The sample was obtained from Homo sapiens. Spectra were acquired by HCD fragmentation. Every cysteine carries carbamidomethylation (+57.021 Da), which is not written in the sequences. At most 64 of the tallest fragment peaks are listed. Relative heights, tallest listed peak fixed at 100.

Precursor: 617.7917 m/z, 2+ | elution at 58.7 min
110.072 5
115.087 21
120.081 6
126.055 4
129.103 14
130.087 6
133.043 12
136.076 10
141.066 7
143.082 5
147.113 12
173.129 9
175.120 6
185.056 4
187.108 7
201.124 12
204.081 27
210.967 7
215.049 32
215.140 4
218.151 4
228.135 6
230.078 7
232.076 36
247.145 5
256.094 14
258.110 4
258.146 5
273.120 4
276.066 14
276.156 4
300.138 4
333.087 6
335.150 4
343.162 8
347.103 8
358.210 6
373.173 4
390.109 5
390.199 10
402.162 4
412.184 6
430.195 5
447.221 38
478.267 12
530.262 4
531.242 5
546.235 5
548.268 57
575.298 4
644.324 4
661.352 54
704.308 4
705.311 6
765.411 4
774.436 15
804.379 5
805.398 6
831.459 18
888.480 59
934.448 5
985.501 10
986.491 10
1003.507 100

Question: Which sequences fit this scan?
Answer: ACDGGLLTGNEK
Estimated probability: 0.99
Runners-up: none

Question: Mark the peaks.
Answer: 129.103 (y1-H2O); 130.087 (y1-NH3); 133.043 (Imm-C(cam)); 147.113 (y1); 204.081 (a2); 215.140 (internal LT); 228.135 (internal GGL); 230.078 (internal DGG); 232.076 (b2); 258.146 (y2-H2O); 273.120 (internal TGN); 276.066 (internal CD); 276.156 (y2); 333.087 (internal CDG); 343.162 (internal DGGL); 347.103 (b3); 373.173 (y3-NH3); 390.109 (internal CDGG); 390.199 (y3); 402.162 (internal TGNE); 430.195 (y4-NH3); 447.221 (y4); 530.262 (y5-H2O); 531.242 (y5-NH3); 548.268 (y5); 644.324 (y6-NH3); 661.352 (y6); 774.436 (y7); 831.459 (y8); 888.480 (y9); 985.501 (y10-H2O); 1003.507 (y10)

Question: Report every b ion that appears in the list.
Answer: b2 and b3.